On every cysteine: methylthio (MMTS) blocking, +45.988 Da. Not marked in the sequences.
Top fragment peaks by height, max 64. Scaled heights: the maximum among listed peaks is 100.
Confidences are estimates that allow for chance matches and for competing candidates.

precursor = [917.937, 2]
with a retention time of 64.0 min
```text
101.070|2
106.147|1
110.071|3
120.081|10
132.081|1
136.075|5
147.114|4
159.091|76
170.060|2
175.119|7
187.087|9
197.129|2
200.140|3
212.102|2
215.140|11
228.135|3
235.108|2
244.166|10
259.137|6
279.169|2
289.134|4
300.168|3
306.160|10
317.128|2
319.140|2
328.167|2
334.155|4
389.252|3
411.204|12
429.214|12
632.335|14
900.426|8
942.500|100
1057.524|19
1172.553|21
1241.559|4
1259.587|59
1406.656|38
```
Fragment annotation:
y1 +R: 175.12
y3 +TL: 389.25
y5 +NE: 632.34
y8 +PNV: 942.50
y9 +D: 1057.52
y10 +D: 1172.55
y11 +S: 1259.59
y12 +F: 1406.66
b3 +ELW: 429.21
b3-H2O: 411.20
a2: 215.14
int. PN: 212.10
int. FS: 235.11
int. LW: 300.17
int. WF-CO: 306.16
int. WF: 334.16
immonium F: 120.08
immonium W: 159.09
Shortlist:
#1 ELWFSDDPNVNETLR (confident, 99%)
Modified residues: none
Formula: C81H119N21O28
Calculated mass: 1833.8533 Da
Share of listed intensity explained: 85%
Cleavages seen: 8 of 14
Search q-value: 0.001
Order not fixed by the main ion series: E1-W3, P8-V10, N11-E12, T13-L14

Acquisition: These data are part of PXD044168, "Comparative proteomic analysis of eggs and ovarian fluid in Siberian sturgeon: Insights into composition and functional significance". Sample from Acipenser baerii. The sample was digested using trypsin. The mass spectrometer was Orbitrap Exploris 480.